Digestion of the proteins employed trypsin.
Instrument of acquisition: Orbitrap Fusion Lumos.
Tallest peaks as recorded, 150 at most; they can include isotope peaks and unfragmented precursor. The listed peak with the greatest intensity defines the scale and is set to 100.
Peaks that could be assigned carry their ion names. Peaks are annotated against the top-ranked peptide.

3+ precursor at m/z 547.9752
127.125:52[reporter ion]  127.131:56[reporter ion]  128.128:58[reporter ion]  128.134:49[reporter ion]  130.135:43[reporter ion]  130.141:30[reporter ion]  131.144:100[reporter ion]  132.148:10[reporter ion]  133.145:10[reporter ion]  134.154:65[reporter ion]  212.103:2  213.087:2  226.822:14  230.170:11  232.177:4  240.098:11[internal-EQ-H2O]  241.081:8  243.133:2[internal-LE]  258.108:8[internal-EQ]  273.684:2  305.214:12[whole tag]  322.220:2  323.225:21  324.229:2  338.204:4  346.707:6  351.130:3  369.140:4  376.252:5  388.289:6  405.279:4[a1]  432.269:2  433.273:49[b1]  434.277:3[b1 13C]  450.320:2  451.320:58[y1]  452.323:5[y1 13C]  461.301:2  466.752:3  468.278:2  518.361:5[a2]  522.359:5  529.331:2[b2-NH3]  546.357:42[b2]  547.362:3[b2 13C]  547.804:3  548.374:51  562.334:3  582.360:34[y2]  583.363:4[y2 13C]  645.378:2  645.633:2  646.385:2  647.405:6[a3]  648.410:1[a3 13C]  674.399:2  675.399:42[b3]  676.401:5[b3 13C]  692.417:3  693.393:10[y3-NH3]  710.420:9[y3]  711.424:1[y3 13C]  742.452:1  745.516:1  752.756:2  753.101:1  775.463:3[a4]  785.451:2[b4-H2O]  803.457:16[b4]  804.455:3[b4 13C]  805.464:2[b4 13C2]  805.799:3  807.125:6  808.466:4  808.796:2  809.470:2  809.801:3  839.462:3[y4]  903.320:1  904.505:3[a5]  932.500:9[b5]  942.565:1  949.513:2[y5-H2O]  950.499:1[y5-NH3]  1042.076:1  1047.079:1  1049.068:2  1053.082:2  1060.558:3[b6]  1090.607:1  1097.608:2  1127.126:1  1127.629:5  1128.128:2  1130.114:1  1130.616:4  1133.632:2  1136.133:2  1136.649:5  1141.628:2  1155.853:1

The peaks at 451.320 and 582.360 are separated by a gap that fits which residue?
Peak-to-peak difference 131.040; matches methionine (M), residue mass 131.040.

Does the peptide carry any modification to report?
Yes, report a TMTpro tag on the N-terminus and a TMTpro tag on K8.

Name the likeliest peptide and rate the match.
(tmtpro)-QLEQEQMK(tmtpro)
Reliability: 0.99